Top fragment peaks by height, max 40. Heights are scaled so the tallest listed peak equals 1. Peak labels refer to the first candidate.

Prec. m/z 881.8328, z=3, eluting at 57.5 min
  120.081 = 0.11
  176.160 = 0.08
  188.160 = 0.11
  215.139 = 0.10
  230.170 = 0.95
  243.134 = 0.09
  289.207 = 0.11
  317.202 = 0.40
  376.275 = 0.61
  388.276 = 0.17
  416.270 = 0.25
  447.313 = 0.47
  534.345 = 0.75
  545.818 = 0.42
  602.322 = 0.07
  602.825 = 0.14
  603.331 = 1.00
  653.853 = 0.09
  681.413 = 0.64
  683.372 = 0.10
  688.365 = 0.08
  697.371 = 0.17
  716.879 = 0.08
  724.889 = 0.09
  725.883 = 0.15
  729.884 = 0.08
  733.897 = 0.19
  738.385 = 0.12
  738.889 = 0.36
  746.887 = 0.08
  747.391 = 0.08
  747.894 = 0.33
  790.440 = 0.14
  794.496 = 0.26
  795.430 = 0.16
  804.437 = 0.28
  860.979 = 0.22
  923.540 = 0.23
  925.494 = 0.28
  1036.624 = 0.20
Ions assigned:
mz,ion
376.275,y1
447.313,y2
534.345,y3
681.413,y4
794.496,y5
923.540,y6
1036.624,y7
317.202,b1
416.270,b2
545.818,b5 2+
603.331,b6 2+
653.853,b7 2+
697.371,b8 2+
747.894,b9 2+
804.437,b10 2+
860.979,b11 2+
925.494,b12 2+
688.365,b8-H2O 2+
738.889,b9-H2O 2+
795.430,b10-H2O 2+
289.207,a1
388.276,a2
215.139,int(TI)
243.134,int(LE)
120.081,imm(F)
230.170,tag ion
Candidate sequences:
1) (tmt)-SVW(ox)K(tmt)DDTSTILELFSAK(tmt) | leaning

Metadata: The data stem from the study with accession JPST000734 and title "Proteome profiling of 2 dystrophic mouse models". Organism of origin: Mus musculus. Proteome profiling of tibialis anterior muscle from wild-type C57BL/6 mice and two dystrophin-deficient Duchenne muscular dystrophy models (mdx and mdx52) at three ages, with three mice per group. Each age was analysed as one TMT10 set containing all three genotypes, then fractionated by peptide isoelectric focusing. Proteins were cut into peptides with trypsin. Measured on Q Exactive (HCD).